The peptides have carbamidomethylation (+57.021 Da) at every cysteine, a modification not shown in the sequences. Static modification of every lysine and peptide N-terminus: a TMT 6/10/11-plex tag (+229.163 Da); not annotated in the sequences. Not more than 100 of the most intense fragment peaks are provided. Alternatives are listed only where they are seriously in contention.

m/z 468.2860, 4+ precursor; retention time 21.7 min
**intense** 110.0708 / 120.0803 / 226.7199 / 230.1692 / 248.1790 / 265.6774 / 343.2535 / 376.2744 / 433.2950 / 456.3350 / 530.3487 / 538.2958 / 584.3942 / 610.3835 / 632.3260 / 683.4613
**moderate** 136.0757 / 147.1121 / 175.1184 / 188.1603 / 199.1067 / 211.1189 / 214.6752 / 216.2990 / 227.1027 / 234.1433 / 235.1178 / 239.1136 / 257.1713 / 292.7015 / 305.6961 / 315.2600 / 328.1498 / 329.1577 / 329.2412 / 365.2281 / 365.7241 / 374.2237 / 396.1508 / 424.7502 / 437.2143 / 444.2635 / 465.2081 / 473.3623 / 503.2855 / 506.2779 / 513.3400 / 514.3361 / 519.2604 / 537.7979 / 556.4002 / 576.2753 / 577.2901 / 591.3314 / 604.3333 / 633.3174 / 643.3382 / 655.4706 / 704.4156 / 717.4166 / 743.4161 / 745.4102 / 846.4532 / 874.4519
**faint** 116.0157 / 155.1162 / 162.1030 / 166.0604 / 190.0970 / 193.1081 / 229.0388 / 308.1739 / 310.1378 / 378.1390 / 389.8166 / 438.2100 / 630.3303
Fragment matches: 376.2744 -> y1 +K, 513.3400 -> y2 +H, 257.1713 -> y2^2, 610.3835 -> y3 +P, 305.6961 -> y3^2, 374.2237 -> y4^2 +H, 424.7502 -> y5^2 +T, 537.7979 -> y7^2 +PE, 343.2535 -> b1 +I, 456.3350 -> b2 +I, 584.3942 -> b3 +Q, 683.4613 -> b4 +V, 315.2600 -> a1, 556.4002 -> a3, 655.4706 -> a4, 310.1378 -> internal-PET-H2O, 328.1498 -> internal-PET, 465.2081 -> internal-PETH, 110.0708 -> immonium H, 230.1692 -> intact tag, 514.3361 -> y2 13C
Best hit: IIQVLPETHPHK
Confidence: 99%
Modified residues: only the fixed ones
Formula: C81[13C]8H146N20[15N]2O21
Calculated mass: 1869.1242 Da
Mass error: -5.0 ppm
Share of listed intensity explained: 47%
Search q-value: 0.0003

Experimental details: The sample under study is from Arabidopsis thaliana. Conditions of this sample: material: whole seedlings. The protease used was trypsin. Fragmentation: HCD; instrument: Q Exactive.